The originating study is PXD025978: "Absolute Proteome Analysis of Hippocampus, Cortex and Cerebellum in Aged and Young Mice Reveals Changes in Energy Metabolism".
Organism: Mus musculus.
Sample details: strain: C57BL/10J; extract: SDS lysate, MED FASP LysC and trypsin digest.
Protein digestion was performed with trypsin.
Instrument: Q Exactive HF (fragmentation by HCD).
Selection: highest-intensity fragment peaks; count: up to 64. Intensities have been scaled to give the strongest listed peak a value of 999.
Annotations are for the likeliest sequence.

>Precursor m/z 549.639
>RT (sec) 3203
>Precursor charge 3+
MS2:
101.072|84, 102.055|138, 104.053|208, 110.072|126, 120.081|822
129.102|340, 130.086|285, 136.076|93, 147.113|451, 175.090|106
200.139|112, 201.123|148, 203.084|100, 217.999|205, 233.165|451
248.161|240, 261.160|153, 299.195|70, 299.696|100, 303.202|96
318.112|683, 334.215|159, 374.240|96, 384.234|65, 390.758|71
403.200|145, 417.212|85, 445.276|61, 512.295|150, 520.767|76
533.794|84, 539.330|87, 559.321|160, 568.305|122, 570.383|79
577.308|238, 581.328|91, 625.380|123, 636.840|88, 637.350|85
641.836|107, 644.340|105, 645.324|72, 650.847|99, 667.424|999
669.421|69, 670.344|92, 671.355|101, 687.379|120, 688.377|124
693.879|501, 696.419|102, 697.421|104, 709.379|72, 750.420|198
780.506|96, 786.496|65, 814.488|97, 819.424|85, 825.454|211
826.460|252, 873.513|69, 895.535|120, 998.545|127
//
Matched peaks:
ion	m/z
y1	147.113
y2	248.161
y5	581.328
y7^2	417.212
y11^2	644.340
y12^2	693.879
y13^2	750.420
b2	261.160
b7	814.488
b9^2	533.794
b10^2	577.308
b11^2	650.847
y1-H2O	129.102
y1-NH3	130.086
b10-H2O^2	568.305
b11-H2O^2	641.836
a2	233.165
a7	786.496
int(VQR)	384.234
imm Q	101.072
imm H	110.072
imm F	120.081
First choice: FLVQRGIHDSFVTK (prob. 0.99)
Formula: C76H119N21O20
Matched intensity: 43%
Bond coverage: 9 of 13
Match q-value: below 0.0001
From protein: Succinate-semialdehyde dehydrogenase, mitochondrial (Aldh5a1, Q8BWF0)
Residues: 334-347